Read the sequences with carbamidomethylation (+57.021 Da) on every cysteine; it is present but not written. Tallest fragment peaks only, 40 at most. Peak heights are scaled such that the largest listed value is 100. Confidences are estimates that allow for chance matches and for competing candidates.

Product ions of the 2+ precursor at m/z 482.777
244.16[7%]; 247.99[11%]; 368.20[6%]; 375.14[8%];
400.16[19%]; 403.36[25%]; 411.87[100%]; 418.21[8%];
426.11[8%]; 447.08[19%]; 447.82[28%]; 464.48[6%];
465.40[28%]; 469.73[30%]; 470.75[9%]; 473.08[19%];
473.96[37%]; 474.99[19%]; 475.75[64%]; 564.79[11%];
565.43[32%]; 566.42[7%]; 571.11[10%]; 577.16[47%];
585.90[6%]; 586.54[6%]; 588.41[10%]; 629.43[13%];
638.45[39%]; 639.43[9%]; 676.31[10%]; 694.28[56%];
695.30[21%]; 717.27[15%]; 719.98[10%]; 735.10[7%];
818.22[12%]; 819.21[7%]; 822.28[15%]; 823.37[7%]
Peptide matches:
1) AAKEFGITK: 0.99
Modified residues: none
Calculated mass: 963.5389 Da
Matched intensity: 47%
Bonds covered: 7 of 8
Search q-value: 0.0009
Observed mass: 963.539 Da
Order not fixed by the main ion series: G6-I7
Annotation:
247.99  y2
400.16  b4
411.87  y7 2+
418.21  y4
447.08  y8 2+
473.96  p-H2O 2+
565.43  y5
566.42  y5 isotope
676.31  y6-H2O
694.28  y6
695.30  y6 isotope
717.27  b7
818.22  b8
819.21  b8 isotope
822.28  y7
823.37  y7 isotope

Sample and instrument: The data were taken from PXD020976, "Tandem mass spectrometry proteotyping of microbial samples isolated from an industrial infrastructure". The proteins had been digested by trypsin. Recorded on LTQ Orbitrap. Fragment m/z values are accurate only to about 0.5.